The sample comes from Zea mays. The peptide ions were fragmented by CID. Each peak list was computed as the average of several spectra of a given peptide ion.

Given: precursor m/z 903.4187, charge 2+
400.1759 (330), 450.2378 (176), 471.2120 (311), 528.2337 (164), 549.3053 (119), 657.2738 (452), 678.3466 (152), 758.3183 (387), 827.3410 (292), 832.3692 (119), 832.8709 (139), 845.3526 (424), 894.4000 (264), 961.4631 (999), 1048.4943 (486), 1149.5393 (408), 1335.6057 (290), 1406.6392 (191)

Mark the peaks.
450.2378 is y4, 549.3053 is y5, 678.3466 is y6, 961.4631 is y9, 1048.4943 is y10, 1149.5393 is y11, 1335.6057 is y13, 1406.6392 is y14, 832.3692 is y17++, 400.1759 is b5, 471.2120 is b6, 528.2337 is b7, 657.2738 is b8, 758.3183 is b9, 845.3526 is b10, 827.3410 is b10-H2O, 894.4000 is p-H2O++, 832.8709 is y17++ 13C

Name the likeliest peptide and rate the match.
AAAADAGETSPGEEVFGAR (confidence 0.99)

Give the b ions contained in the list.
b5, b6, b7, b8, b9 and b10.

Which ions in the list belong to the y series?
y4, y5, y6, y9, y10, y11, y13, y14 and y17.

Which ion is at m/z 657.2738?
Identity of m/z 657.2738: b8 - the first 8 residues (AAAADAGE), charge 1+.